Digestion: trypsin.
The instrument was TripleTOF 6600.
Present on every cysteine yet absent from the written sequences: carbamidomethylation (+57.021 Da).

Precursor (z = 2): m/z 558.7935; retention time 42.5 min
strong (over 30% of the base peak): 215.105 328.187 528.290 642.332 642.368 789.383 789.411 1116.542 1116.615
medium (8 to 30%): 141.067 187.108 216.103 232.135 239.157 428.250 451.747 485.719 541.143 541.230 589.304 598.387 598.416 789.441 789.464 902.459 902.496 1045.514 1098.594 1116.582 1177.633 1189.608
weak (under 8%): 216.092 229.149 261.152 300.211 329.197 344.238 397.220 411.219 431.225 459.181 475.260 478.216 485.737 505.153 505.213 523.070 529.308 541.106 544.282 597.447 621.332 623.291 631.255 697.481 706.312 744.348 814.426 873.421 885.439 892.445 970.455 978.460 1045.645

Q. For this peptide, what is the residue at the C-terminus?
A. It is arginine (R).

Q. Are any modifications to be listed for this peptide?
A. Yes, the peptide bears dimethylation on the N-terminus.

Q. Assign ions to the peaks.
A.
y5: 528.290
y6 +N: 642.332
y7 +F: 789.411
y8 +I: 902.496
y8²⁺: 451.747
b2 +(+28.03)-AD: 215.105
b3 +I: 328.187
b4 +F: 475.260
b5 +N: 589.304
b7 +PQ: 814.426
b8 +A: 885.439
a2: 187.108
precursor: 1116.582

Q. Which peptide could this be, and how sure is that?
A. (+28.03)-ADIFNPQAGR (90%)

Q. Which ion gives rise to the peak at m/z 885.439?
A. The peak at m/z 885.439 is assigned to b8, which represents the first 8 residues (ADIFNPQA), charge 1+.

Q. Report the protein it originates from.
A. Legumin A (LEGA, P09802), residues 345 to 354 (other genes whose proteins hold it: 1).

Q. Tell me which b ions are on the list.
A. b2, b3, b4, b5, b7 and b8.

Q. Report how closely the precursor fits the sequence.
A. By calculation the m/z is 558.7935, which means an error of +0.1 ppm.